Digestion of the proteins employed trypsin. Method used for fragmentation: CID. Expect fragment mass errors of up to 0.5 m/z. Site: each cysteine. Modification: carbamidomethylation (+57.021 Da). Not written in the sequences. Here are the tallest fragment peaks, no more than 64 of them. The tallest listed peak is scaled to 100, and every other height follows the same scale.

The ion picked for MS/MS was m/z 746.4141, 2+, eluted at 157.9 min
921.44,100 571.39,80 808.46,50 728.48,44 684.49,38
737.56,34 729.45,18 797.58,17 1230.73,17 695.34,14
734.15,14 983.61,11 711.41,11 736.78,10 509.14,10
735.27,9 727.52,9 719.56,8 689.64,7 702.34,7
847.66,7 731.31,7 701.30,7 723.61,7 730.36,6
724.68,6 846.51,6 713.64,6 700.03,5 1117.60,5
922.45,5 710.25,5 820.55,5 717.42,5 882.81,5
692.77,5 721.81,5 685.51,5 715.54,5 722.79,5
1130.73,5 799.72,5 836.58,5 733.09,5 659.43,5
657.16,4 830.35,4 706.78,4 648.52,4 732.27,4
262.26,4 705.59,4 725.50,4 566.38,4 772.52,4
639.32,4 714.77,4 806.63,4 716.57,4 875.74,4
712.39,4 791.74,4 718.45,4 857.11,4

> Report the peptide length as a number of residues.
13 amino acid residues.

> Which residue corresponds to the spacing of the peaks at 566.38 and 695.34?
The match is glutamate (E): gap 128.96, residue mass 129.04.

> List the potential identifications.
1. [+42.0106]-ATFFGEILPVISR - secure, 99%

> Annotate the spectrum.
{"262.26": "y2", "571.39": "y5", "684.49": "y6", "797.58": "y7", "983.61": "y9", "1130.73": "y10", "509.14": "b4", "566.38": "b5", "695.34": "b6", "808.46": "b7", "921.44": "b8", "1117.60": "b10", "1230.73": "b11", "737.56": "precursor-H2O++", "685.51": "y6 isotope", "922.45": "b8 isotope"}

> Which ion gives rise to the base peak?
The peak at m/z 921.44 comes from b8, that is, the first 8 residues (ATFFGEIL), charge 1+.

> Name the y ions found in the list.
y2, y5, y6, y7, y9 and y10.

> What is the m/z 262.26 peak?
The peak at m/z 262.26 is y2: the last 2 residues (SR), charge 1+.

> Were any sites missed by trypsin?
Missed sites: 0.